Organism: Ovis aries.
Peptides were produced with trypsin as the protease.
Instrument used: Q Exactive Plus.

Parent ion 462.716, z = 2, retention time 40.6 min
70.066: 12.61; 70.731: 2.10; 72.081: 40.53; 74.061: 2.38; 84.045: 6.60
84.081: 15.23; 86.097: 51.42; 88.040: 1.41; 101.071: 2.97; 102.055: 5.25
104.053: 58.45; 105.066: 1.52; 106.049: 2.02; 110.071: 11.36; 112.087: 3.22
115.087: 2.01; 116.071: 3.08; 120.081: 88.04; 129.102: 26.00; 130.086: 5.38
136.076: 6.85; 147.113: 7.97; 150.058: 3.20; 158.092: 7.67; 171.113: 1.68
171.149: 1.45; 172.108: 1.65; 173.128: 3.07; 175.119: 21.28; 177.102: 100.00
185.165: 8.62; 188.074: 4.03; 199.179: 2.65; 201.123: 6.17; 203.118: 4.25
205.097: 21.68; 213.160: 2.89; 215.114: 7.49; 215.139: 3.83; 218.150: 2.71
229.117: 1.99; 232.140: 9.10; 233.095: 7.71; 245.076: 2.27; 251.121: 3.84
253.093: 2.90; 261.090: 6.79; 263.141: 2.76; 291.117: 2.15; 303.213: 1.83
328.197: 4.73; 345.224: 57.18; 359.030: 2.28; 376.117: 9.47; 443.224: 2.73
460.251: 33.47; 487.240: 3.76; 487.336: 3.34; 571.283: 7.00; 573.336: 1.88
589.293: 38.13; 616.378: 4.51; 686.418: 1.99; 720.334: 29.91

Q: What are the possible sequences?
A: GFMEDLGR (99%)

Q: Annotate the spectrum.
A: imm E-H2O = 84.05; imm L/I = 86.10; imm D = 88.04; imm E = 102.06; imm M = 104.05; imm R-NH3 = 112.09; imm F = 120.08; y_1-NH3 = 158.09; int(LG) = 171.11; y_1 = 175.12; a_2 = 177.10; int(DL-CO) = 201.12; b_2 = 205.10; y_2-NH3 = 215.11; int(DL) = 229.12; y_2 = 232.14; int(ME-CO) = 233.10; int(ED) = 245.08; int(ME) = 261.09; y_3-NH3 = 328.20; y_3 = 345.22; int(MED) = 376.12; y_4-NH3 = 443.22; y_4 = 460.25; y_5-H2O = 571.28; y_5 = 589.29; y_6 = 720.33

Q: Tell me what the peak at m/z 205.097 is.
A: m/z 205.097 = b_2; the first 2 residues (GF), charge 1+.

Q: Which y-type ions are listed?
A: y1, y2, y3, y4, y5 and y6.

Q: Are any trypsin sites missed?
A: None.

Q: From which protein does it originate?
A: 5'-nucleotidase, cytosolic IB (NT5C1B, A0AC11BYX9), residues 515 to 522; the same sequence is also encoded elsewhere (other genes: 1).